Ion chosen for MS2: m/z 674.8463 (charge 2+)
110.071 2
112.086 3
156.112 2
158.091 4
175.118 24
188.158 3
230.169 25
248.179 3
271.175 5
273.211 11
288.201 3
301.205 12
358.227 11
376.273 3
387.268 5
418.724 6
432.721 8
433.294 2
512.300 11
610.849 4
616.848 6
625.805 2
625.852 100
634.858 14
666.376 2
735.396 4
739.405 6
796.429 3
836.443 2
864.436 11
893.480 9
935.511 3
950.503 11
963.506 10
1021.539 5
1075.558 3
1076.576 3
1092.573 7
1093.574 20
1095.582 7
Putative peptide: (+229.16)-AGPGPGS(+79.97)EVLR (high)
Calculated monoisotopic mass: 1347.6751 Da; Cleavages seen: 7 of 10; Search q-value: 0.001; Precursor neutral mass: 1347.678 Da; Residues whose order the peaks leave open: P3-G4, P5-G6, S7-E8
What each peak is: 112.09 Imm-R-NH3, 158.09 y1-NH3, 175.12 y1, 230.17 cleaved tag, 271.18 y2-NH3, 273.21 a1, 288.20 y2, 301.21 b1, 358.23 b2, 387.27 y3, 512.30 b4, 625.85 precursor-H3PO4 2+, 666.38 b6, 735.40 b7-H3PO4, 739.41 y7-H3PO4, 796.43 y8-H3PO4, 864.44 b8-H3PO4, 893.48 y9-H3PO4, 950.50 y10-H3PO4, 963.51 b9-H3PO4

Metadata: organism=Chlamydomonas reinhardtii. Digestion enzyme: trypsin. How were the ions fragmented? By HCD.